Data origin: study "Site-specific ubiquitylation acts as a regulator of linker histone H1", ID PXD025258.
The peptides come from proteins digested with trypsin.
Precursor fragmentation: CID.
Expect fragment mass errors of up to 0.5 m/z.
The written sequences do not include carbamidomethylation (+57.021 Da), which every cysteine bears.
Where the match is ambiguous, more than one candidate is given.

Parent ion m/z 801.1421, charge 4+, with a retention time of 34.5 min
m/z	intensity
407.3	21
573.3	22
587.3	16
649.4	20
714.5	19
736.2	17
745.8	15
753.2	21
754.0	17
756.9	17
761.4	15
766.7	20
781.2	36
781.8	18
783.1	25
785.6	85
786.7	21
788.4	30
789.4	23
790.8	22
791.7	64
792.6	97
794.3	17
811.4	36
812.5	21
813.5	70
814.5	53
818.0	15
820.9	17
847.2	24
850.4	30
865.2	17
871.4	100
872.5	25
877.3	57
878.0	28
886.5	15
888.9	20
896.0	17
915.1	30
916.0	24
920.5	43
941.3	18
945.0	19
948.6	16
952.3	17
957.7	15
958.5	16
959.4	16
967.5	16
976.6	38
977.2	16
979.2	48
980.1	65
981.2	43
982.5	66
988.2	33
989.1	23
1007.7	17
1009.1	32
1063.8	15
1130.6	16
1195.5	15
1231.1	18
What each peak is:
407.3	y6^2
573.3	b5
587.3	y4
761.4	y12^2
791.7	b14^2
813.5	y6
877.3	y22^3
920.5	y23^3
967.5	b9
979.2	b17-H2O^2
982.5	y25^3
988.2	b17^2
1007.7	b18-H2O^2
1195.5	b21^2
Rank 1: CPADEPLAIM[Oxidation]KPEIVFFGEN[Deamidated]LPEQFHR (50%); CPADEPLAIM[Oxidation]KPEIVFFGENLPEQFHR picked at isotope +1 (15%); CPADEPLAIM[Oxidation]KPEIVFFGENLPEQ[Deamidated]FHR (5%)
Precursor neutral mass: 3200.539 Da